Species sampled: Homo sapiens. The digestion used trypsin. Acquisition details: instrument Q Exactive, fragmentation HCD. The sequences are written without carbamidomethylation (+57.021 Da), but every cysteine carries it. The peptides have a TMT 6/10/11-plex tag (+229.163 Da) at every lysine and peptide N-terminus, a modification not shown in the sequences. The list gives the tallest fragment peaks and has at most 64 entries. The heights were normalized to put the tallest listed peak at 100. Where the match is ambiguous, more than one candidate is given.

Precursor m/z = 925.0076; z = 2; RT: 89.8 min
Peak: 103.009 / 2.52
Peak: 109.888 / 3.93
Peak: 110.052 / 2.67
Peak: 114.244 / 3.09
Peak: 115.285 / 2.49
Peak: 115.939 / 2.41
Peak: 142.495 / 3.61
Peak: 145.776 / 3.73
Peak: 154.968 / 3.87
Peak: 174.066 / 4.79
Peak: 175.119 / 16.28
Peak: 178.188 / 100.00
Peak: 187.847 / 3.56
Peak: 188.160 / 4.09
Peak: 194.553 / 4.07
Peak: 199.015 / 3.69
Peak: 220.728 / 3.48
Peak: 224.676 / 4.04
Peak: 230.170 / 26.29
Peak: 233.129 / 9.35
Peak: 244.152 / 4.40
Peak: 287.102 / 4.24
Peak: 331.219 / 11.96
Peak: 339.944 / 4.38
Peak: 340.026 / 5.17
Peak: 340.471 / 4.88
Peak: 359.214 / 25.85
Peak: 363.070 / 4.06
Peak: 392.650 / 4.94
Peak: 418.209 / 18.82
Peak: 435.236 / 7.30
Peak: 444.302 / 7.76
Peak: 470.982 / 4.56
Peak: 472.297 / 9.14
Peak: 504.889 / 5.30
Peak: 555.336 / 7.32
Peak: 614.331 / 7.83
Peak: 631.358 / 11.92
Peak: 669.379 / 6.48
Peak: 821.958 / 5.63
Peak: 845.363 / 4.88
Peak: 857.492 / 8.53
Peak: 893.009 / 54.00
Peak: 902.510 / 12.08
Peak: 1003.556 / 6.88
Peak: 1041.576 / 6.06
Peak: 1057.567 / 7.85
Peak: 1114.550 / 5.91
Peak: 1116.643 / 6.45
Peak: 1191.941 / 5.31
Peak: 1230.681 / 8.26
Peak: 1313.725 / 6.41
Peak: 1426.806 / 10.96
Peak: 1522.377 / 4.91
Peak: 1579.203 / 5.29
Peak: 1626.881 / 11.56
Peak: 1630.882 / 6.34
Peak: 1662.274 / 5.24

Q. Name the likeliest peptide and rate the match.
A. ELM(ox)NLTGTIPVPYR
Estimated confidence: confident

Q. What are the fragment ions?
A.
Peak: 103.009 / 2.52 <?>
Peak: 109.888 / 3.93 <?>
Peak: 110.052 / 2.67 <?>
Peak: 114.244 / 3.09 <?>
Peak: 115.285 / 2.49 <?>
Peak: 115.939 / 2.41 <?>
Peak: 142.495 / 3.61 <?>
Peak: 145.776 / 3.73 <?>
Peak: 154.968 / 3.87 <?>
Peak: 174.066 / 4.79 <?>
Peak: 175.119 / 16.28 <y1+>
Peak: 178.188 / 100.00 <?>
Peak: 187.847 / 3.56 <?>
Peak: 188.160 / 4.09 <?>
Peak: 194.553 / 4.07 <?>
Peak: 199.015 / 3.69 <?>
Peak: 220.728 / 3.48 <?>
Peak: 224.676 / 4.04 <?>
Peak: 230.170 / 26.29 <intact tag>
Peak: 233.129 / 9.35 <?>
Peak: 244.152 / 4.40 <?>
Peak: 287.102 / 4.24 <?>
Peak: 331.219 / 11.96 <a1+>
Peak: 339.944 / 4.38 <?>
Peak: 340.026 / 5.17 <?>
Peak: 340.471 / 4.88 <?>
Peak: 359.214 / 25.85 <b1+>
Peak: 363.070 / 4.06 <?>
Peak: 392.650 / 4.94 <?>
Peak: 418.209 / 18.82 <y3-NH3+>
Peak: 435.236 / 7.30 <y3+>
Peak: 444.302 / 7.76 <a2+>
Peak: 470.982 / 4.56 <?>
Peak: 472.297 / 9.14 <b2+>
Peak: 504.889 / 5.30 <?>
Peak: 555.336 / 7.32 <b3-CH4SO+>
Peak: 614.331 / 7.83 <y5-NH3+>
Peak: 631.358 / 11.92 <y5+>
Peak: 669.379 / 6.48 <b4-CH4SO+>
Peak: 821.958 / 5.63 <?>
Peak: 845.363 / 4.88 <?>
Peak: 857.492 / 8.53 <?>
Peak: 893.009 / 54.00 <precursor-CH4SO++>
Peak: 902.510 / 12.08 <y8+>
Peak: 1003.556 / 6.88 <y9+>
Peak: 1041.576 / 6.06 <b8-CH4SO+>
Peak: 1057.567 / 7.85 <?>
Peak: 1114.550 / 5.91 <?>
Peak: 1116.643 / 6.45 <y10+>
Peak: 1191.941 / 5.31 <?>
Peak: 1230.681 / 8.26 <y11+>
Peak: 1313.725 / 6.41 <y12-CH4SO+>
Peak: 1426.806 / 10.96 <y13-CH4SO+>
Peak: 1522.377 / 4.91 <?>
Peak: 1579.203 / 5.29 <?>
Peak: 1626.881 / 11.56 <?>
Peak: 1630.882 / 6.34 <?>
Peak: 1662.274 / 5.24 <?>

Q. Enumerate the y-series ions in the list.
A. y1, y3, y5, y8, y9, y10 and y11.

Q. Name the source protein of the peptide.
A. Tumor susceptibility gene 101 protein (TSG101, Q99816), residues 51 to 64.

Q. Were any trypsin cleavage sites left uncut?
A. It has none.